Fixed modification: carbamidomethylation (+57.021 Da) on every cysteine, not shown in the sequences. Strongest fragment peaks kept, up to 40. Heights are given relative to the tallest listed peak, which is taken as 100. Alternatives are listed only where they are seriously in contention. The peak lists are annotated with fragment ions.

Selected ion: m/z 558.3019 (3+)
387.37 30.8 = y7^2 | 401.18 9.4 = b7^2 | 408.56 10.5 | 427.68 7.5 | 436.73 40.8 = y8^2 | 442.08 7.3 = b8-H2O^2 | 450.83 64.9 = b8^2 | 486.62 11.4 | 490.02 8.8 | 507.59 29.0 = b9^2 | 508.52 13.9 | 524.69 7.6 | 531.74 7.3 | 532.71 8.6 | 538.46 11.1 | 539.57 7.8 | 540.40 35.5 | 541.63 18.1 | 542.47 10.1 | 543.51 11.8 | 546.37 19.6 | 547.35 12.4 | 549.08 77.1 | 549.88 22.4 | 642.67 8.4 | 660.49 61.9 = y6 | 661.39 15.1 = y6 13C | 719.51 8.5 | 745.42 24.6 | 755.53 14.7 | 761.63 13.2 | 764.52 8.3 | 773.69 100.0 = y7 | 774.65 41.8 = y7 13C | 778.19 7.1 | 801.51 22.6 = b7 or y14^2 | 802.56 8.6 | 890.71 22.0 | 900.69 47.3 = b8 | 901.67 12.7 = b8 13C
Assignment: AISHYNDVIDTLLAK
Match confidence: 0.60
Also possible: something else, 0.40
Observed mass: 1671.884 Da

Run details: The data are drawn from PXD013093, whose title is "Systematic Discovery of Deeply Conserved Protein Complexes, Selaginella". Organism of origin: Selaginella moellendorffii. Sample details: run type: fraction series; material: green tissue; extract: native protein extract, size exclusion chromatography; fraction: SEC fraction 33. Protease for the digest: trypsin. These spectra were measured on Orbitrap Fusion Lumos. Low-resolution MS/MS; allow 0.5 m/z on fragment masses.